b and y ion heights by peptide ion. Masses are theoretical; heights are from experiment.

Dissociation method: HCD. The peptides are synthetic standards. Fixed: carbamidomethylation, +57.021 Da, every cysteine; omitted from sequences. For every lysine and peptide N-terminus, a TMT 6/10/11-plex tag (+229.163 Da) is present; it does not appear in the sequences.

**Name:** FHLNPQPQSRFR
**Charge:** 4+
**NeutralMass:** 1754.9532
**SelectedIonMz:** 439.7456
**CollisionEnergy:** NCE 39
175.119/17.0% (y1)
257.652/26.0% (b2^2)
283.164/1.0% (y4^2)
314.194/4.0% (b3^2)
322.187/8.0% (y2)
339.186/3.0% (y8^3)
347.193/2.0% (y5^2)
371.216/21.0% (b4^2)
377.239/83.0% (b1)
395.720/64.0% (y6^2)
419.742/2.0% (b5^2)
459.749/10.0% (y7^2)
478.288/1.0% (y3)
483.772/1.0% (b6^2)
508.275/59.0% (y8^2)
514.298/100.0% (b2)
565.297/16.0% (y9^2)
621.839/3.0% (y10^2)
693.379/2.0% (y5)
741.424/5.0% (b4)
790.432/18.0% (y6)
791.428/8.0% (b11^2)
918.490/1.0% (y7)
//

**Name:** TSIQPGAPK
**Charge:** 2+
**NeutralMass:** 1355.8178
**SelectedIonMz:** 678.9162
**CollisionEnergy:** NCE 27
331.218/14.0% (b1)
376.276/4.0% (y1)
418.250/11.0% (b2)
473.328/52.0% (y2)
531.334/30.0% (b3)
601.387/7.0% (y4)
659.393/96.0% (b4)
698.440/100.0% (y5)
826.498/17.0% (y6)
884.504/31.0% (b7)
939.582/5.0% (y7)
1026.615/7.0% (y8)
//

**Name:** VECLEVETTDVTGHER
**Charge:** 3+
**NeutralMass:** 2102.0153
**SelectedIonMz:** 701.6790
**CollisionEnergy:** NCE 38
175.119/27.0% (y1)
221.114/4.0% (y3^2)
249.625/3.0% (y4^2)
300.148/5.0% (y5^2)
304.162/11.0% (y2)
329.239/22.0% (b1)
349.683/4.0% (y6^2)
407.196/2.0% (y7^2)
441.220/9.0% (y3)
457.720/3.0% (y8^2)
458.281/39.0% (b2)
498.242/31.0% (y4)
508.244/2.0% (y9^2)
599.290/53.0% (y5)
618.312/93.0% (b3)
698.358/43.0% (y6)
731.396/51.0% (b4)
813.385/28.0% (y7)
823.378/1.0% (y14^2)
860.439/100.0% (b5)
914.433/23.0% (y8)
959.507/18.0% (b6)
1015.480/25.0% (y9)
1088.550/10.0% (b7)
1144.523/16.0% (y10)
1189.597/1.0% (b8)
1243.591/6.0% (y11)
1372.634/1.0% (y12)
1405.672/1.0% (b10)
//

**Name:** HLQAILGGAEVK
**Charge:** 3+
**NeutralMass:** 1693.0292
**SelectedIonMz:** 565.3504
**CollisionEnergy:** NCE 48
184.118/4.0% (b1^2)
240.660/4.0% (b2^2)
304.690/100.0% (b3^2)
340.208/39.0% (b4^2)
367.229/85.0% (b1)
376.276/60.0% (y1)
396.750/2.0% (b5^2)
475.344/31.0% (y2)
480.313/60.0% (b2)
604.387/10.0% (y3)
608.372/48.0% (b3)
675.424/3.0% (y4)
679.409/33.0% (b4)
732.445/4.0% (y5)
789.467/10.0% (y6)
792.493/5.0% (b5)
902.551/3.0% (y7)
//

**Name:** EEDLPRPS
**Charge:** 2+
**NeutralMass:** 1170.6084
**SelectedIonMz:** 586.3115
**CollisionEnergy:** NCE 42
203.103/32.0% (y2)
359.213/14.0% (b1)
456.257/15.0% (y4)
485.264/15.0% (b6^2)
488.255/11.0% (b2)
533.790/3.0% (b7^2)
569.341/51.0% (y5)
603.282/100.0% (b3)
684.367/6.0% (y6)
716.366/29.0% (b4)
813.419/10.0% (b5)
//

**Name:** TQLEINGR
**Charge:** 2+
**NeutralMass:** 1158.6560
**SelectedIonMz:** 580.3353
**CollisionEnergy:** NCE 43
175.119/45.0% (y1)
232.140/18.0% (y2)
331.218/32.0% (b1)
346.183/15.0% (y3)
351.201/2.0% (y6^2)
459.276/100.0% (b2)
572.361/43.0% (b3)
588.310/11.0% (y5)
701.394/81.0% (y6)
814.487/10.0% (b5)
829.453/10.0% (y7)
928.530/5.0% (b6)
//

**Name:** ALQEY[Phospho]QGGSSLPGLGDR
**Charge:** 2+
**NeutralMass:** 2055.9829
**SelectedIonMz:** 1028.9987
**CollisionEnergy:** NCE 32
175.119/64.0% (y1)
290.146/6.0% (y2)
301.207/63.0% (b1)
347.167/21.0% (y3)
414.291/50.0% (b2)
460.251/7.0% (y4)
517.273/8.0% (y5)
542.350/38.0% (b3)
614.326/100.0% (y6)
671.393/29.0% (b4)
727.410/13.0% (y7)
814.442/9.0% (y8)
901.474/5.0% (y9)
914.422/12.0% (b5)
958.495/9.0% (y10)
1015.517/17.0% (y11)
1042.481/11.0% (b6)
1099.502/5.0% (b7)
1143.575/7.0% (y12)
1156.524/4.0% (b8)
1243.556/2.0% (b9)
1330.588/3.0% (b10)
1386.605/7.0% (y13)
1443.672/10.0% (b11)
1515.648/3.0% (y14)
1597.746/1.0% (b13)
1710.830/2.0% (b14)
1756.790/4.0% (y16)
1882.879/4.0% (b16)
//

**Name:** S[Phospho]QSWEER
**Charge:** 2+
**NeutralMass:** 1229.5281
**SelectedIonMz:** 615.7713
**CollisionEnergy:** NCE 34
175.119/74.0% (y1)
304.162/100.0% (y2)
397.169/18.0% (b1)
433.204/10.0% (y3)
525.227/2.0% (b2)
612.259/5.0% (b3)
619.283/11.0% (y4)
706.315/10.0% (y5)
798.339/4.0% (b4)
834.374/12.0% (y6)
927.381/14.0% (b5)
1056.424/6.0% (b6)
//

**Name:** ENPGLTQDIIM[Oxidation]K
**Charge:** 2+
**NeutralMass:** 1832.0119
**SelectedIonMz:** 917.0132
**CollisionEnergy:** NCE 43
359.213/94.0% (b1)
376.276/47.0% (y1)
473.256/100.0% (b2)
523.311/6.0% (y2)
570.308/15.0% (b3)
627.330/45.0% (b4)
636.395/4.0% (y3)
740.414/30.0% (b5)
749.479/2.0% (y4)
841.462/13.0% (b6)
864.506/2.0% (y5)
969.520/7.0% (b7)
1084.547/54.0% (b8)
1197.631/11.0% (b9)
1310.715/5.0% (b10)
//